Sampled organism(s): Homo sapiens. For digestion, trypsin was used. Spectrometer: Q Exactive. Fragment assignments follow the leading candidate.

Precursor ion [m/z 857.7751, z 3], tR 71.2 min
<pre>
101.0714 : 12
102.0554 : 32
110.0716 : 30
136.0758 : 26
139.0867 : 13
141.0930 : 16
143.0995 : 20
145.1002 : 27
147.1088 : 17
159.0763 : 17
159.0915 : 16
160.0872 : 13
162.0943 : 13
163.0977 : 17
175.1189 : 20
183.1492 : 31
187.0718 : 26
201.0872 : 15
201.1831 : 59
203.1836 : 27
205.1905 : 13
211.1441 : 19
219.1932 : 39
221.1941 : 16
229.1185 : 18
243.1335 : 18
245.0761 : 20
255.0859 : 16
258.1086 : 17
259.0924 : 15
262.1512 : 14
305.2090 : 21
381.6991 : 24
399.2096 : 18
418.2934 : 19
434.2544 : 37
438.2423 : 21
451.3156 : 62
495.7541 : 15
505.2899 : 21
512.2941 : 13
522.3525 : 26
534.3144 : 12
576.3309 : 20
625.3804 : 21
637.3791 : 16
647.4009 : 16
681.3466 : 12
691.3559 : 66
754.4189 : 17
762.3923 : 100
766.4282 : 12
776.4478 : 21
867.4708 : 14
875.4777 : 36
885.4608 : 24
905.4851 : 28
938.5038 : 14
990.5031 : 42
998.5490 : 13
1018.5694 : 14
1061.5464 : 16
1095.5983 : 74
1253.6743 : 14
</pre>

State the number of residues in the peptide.
Peptide length = 22 residues.

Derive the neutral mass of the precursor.
2570.303 Da, where the mass equals 3 times (m/z − 1.00728).

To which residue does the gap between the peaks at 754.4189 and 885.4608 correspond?
The spacing of 131.0419 matches methionine (M), whose residue mass is 131.0405.

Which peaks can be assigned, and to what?
b5 (762.3923) | y9 (1095.5983) | b4 (691.3559) | b7 (990.5031) | b1 (434.2544) | b6 (875.4777) | immonium E (102.0554) | immonium H (110.0716) | y7 (885.4608) | b2 (505.2899) | y5 (625.3804) | b3 (576.3309) | y1 (175.1189) | y3 (399.2096) | internal AAD (258.1086) | y6 (754.4189) | b8 (1061.5464) | y2 (262.1512) | y11 (1253.6743) | y4 (512.2941) | y8 (998.5490)

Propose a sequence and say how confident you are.
1. (itraq8)-EAADAIDAEGASAPLMELLHSR	0.99

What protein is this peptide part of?
Junction plakoglobin (JUP, P14923), residues 616 to 637.

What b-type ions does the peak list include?
b1, b2, b3, b4, b5, b6, b7 and b8.

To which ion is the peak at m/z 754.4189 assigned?
m/z 754.4189 corresponds to y6, i.e. the last 6 residues (ELLHSR), charge 1+.